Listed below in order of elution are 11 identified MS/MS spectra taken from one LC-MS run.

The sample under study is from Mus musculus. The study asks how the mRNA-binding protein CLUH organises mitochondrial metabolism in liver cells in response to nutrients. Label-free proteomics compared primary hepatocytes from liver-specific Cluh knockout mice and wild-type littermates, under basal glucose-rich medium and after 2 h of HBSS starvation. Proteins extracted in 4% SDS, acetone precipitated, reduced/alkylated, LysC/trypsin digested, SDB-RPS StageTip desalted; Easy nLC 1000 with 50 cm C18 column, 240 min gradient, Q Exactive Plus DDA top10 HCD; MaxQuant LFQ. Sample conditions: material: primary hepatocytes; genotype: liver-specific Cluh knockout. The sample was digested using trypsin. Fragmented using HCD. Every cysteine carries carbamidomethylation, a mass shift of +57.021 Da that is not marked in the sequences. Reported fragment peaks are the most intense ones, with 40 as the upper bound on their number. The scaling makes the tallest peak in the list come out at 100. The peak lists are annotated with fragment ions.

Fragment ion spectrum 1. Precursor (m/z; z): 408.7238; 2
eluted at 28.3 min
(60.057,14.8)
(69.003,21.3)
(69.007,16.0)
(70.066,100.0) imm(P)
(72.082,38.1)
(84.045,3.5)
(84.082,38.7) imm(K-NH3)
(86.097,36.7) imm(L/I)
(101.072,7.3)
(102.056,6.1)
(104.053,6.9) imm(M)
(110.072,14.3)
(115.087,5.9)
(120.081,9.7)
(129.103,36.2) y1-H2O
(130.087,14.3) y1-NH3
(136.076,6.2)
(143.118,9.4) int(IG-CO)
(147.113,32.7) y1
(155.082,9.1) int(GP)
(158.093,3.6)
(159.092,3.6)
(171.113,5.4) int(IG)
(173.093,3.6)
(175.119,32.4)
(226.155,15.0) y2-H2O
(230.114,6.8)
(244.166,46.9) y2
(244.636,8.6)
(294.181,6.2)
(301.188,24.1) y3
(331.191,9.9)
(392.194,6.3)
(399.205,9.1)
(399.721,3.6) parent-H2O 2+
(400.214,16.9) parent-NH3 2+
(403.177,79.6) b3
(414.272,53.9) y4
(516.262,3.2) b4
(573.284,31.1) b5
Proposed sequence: RMDIGPK
Certainty: 0.99
Elemental formula: C34H61N11O10S; Bond coverage: 4 of 6; From protein: Integrin alpha-1 (Itga1, Q3V3R4); Residues the ladder does not order: R1-D3

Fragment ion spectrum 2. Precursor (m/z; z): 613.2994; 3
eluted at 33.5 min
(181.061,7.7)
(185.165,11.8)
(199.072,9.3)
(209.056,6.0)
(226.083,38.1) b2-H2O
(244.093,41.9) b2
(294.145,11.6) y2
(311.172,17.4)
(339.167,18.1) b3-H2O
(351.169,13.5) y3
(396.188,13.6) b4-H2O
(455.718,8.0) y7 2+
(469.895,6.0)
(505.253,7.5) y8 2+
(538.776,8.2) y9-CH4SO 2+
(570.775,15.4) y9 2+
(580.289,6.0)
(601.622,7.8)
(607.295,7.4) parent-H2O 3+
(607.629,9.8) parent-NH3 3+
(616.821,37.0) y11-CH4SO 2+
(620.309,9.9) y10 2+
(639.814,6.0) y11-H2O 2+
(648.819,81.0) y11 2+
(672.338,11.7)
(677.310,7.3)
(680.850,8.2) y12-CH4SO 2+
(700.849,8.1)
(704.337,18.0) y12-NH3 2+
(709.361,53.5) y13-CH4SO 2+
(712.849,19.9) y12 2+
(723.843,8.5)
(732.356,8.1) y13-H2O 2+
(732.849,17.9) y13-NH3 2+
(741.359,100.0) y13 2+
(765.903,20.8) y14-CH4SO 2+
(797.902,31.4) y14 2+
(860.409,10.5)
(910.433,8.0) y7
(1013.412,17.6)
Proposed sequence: ENLGQGVMVHRHEGM(+15.99)K
Certainty: 0.99
Elemental formula: C75H124N26O24S2; Bond coverage: 10 of 15; From protein: Epoxide hydrolase 1 (Ephx1, Q9D379); Residues the ladder does not order: E1-N2, H10-E13, M15-K16

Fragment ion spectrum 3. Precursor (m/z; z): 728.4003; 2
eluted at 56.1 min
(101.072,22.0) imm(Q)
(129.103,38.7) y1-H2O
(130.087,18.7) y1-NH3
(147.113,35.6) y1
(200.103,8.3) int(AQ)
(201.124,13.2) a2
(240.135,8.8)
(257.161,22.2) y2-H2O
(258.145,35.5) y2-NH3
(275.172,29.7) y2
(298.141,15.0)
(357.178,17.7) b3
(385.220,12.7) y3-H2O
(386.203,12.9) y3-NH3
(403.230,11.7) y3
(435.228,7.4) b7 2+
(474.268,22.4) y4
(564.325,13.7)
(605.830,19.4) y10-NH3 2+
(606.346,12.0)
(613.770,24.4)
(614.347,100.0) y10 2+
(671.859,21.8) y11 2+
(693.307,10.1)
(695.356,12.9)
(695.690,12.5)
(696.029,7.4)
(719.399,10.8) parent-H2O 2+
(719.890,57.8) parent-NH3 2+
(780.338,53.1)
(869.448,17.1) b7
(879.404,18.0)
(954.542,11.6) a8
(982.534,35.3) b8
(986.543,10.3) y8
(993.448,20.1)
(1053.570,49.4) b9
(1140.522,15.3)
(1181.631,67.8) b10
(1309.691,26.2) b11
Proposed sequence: IDQLNRELAQQK
Certainty: 0.99
Elemental formula: C61H106N20O21; Bond coverage: 9 of 11; From protein: MICOS complex subunit Mic60 (Immt, Q8CAQ8); Residues the ladder does not order: N5-E7

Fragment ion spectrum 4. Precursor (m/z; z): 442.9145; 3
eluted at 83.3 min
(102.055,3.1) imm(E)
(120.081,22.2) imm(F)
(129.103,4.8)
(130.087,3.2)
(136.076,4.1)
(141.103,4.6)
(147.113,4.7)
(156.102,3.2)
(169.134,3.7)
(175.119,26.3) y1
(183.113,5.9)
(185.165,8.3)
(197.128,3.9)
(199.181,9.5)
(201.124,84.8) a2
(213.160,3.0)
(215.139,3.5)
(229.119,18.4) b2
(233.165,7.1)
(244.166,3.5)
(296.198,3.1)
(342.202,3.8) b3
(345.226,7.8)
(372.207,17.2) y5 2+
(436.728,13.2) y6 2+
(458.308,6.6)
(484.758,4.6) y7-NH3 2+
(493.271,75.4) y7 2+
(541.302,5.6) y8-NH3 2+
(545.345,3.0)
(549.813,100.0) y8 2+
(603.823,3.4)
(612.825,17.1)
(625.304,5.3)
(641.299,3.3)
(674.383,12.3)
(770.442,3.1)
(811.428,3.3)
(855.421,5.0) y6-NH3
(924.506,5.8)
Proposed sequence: DLIIEQRFHR
Certainty: 0.99
Elemental formula: C59H95N19O16; Bond coverage: 5 of 9; From protein: Vigilin (Hdlbp, Q8VDJ3); Residues the ladder does not order: D1-L2, Q6-H9

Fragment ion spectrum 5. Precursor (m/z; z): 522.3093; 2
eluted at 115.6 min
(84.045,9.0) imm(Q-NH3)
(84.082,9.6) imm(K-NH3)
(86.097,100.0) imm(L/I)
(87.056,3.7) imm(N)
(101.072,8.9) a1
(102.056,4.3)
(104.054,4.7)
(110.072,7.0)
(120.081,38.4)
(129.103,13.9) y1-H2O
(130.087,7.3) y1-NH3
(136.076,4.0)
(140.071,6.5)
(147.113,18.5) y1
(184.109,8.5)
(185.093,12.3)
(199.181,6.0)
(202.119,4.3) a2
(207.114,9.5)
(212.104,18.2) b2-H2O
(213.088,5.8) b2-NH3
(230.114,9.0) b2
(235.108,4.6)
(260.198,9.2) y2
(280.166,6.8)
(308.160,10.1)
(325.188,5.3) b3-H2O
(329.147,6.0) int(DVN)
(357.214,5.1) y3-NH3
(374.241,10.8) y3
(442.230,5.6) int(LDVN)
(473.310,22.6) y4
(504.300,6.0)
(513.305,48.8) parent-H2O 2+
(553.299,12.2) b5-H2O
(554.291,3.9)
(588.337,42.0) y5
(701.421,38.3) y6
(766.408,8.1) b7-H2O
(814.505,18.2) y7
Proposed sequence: QTILDVNLK
Certainty: 0.99
Elemental formula: C46H82N12O15; Bond coverage: 7 of 8; Residues the ladder does not order: Q1-T2

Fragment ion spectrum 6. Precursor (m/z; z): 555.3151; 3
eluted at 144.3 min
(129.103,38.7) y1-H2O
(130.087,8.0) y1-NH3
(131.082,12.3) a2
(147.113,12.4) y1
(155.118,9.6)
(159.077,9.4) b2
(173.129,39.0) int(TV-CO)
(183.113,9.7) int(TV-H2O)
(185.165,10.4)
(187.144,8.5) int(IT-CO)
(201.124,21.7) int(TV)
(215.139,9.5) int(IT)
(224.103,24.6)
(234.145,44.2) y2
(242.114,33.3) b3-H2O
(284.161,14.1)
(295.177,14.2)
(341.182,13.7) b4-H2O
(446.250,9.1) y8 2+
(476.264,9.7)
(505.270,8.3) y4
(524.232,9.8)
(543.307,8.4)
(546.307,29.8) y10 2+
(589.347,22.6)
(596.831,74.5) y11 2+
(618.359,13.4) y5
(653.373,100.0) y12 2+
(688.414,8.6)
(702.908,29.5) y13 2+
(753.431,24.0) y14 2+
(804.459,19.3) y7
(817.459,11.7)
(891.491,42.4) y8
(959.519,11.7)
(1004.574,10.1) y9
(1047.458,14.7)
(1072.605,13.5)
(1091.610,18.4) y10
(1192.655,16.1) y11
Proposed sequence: GTTVITSLSSVLRDSK
Certainty: 0.99
Elemental formula: C70H126N20O26; Bond coverage: 12 of 15; From protein: Cytochrome P450 2C54 (Cyp2c54, Q6XVG2); Residues the ladder does not order: G1-T2, S10-V11, R13-D14

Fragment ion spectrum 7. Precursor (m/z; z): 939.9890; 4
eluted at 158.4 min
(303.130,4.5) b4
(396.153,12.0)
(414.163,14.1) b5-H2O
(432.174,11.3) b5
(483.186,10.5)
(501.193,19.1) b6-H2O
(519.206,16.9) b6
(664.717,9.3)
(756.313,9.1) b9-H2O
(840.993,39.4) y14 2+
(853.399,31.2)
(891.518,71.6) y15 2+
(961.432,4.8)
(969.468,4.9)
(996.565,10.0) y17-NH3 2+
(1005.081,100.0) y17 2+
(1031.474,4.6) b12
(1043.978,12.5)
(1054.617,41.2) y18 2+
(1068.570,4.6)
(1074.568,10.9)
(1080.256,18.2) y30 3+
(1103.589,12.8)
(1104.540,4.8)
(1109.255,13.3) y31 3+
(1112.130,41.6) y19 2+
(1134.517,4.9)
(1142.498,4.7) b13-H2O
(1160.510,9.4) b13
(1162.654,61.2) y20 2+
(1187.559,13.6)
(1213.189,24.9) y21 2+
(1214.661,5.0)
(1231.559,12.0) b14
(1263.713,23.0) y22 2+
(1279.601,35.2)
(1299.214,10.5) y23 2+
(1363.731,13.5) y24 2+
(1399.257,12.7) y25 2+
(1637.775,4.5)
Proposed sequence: GSASESPSASVAEATTTDVQVTPTALLQLDREQIRK
Certainty: 0.90
Elemental formula: C157H266N46O60; Bond coverage: 14 of 35; From protein: Ribosomal L1 domain-containing protein 1 (Rsl1d1, Q8BVY0); Residues the ladder does not order: G1-S4, P7-V11, Q20-V21, P23-K36

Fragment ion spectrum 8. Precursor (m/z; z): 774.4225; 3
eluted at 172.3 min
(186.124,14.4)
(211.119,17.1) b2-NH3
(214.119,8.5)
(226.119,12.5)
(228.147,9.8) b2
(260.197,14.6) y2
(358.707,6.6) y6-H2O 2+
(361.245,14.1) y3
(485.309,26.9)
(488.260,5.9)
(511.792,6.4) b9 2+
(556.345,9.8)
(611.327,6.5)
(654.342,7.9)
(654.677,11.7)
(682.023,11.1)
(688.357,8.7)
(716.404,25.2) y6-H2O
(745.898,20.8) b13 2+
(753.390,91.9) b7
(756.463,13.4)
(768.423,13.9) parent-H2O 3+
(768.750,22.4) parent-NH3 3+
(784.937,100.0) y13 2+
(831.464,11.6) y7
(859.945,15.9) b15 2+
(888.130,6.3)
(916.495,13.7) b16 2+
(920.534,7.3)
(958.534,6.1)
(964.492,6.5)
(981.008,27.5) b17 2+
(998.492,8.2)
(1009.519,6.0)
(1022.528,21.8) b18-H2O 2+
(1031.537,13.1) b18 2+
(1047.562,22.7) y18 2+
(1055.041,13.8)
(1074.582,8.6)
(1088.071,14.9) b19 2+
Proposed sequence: ARPALEDLRHSLMPMLETLK
Certainty: 0.90
Elemental formula: C101H173N29O29S2; Bond coverage: 9 of 19; From protein: Apolipoprotein A-I (Apoa1, Q00623); Residues the ladder does not order: A1-R2, P3-D7, L8-R9, H10-M13, P14-M15

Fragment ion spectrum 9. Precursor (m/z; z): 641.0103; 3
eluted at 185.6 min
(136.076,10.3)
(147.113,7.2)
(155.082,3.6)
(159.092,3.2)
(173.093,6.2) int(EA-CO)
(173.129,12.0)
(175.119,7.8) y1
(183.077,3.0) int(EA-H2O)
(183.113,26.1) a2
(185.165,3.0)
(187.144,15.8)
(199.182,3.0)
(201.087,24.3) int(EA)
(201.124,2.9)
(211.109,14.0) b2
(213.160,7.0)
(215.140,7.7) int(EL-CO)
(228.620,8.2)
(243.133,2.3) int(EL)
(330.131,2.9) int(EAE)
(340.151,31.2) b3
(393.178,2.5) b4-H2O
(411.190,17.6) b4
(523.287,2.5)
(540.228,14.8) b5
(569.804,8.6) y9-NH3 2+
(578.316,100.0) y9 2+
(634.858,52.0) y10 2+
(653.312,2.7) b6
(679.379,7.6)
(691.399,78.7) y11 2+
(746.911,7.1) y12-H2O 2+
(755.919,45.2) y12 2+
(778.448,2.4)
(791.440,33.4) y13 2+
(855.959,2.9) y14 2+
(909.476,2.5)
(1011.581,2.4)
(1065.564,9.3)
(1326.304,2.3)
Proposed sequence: (-17.03)-QVEAELLPCLRHFGLR
Certainty: 0.90
Elemental formula: C86H137N25O23S; Bond coverage: 7 of 15; From protein: Aflatoxin B1 aldehyde reductase member 2 (Akr7a2, Q8CG76); Residues the ladder does not order: Q1-V2, P8-L15

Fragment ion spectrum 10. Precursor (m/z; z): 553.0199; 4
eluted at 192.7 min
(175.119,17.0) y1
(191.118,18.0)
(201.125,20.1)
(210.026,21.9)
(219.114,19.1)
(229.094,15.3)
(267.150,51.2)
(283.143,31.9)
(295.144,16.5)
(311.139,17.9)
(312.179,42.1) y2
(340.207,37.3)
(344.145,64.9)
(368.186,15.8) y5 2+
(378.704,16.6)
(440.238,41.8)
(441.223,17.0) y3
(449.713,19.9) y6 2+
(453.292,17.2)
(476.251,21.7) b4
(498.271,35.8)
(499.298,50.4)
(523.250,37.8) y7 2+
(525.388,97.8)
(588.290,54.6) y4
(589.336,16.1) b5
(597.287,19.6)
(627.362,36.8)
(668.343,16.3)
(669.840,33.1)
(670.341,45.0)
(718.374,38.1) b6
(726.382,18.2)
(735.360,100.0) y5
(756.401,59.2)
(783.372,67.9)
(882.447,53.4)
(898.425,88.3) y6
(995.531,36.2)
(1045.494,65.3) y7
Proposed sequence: KFAELENNAFFYFFEHR
Certainty: 0.99
Elemental formula: C107H141N25O27; Bond coverage: 10 of 16; From protein: Cholinesterase (Bche, Q03311); Residues the ladder does not order: K1-E4, N7-F10

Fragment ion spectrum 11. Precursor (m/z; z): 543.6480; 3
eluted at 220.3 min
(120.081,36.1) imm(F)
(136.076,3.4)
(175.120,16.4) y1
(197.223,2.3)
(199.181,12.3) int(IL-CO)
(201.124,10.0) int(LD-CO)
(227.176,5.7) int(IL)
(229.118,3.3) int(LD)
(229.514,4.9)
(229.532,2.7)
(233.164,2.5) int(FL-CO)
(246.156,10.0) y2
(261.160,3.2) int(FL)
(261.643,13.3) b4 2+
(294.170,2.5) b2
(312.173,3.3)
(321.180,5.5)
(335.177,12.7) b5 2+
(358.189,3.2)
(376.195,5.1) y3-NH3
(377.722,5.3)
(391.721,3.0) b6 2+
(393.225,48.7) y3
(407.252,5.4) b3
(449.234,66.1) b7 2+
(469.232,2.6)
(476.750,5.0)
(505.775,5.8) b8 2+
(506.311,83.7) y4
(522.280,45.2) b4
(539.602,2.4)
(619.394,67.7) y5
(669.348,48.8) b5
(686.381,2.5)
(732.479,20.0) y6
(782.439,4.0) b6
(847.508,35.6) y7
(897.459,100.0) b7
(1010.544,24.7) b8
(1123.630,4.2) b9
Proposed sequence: RHLDFLDILLFAR
Certainty: 0.99
Elemental formula: C77H121N21O18; Bond coverage: 11 of 12; From protein: Cytochrome P450 4A14 (Cyp4a14, O35728); Residues the ladder does not order: R1-H2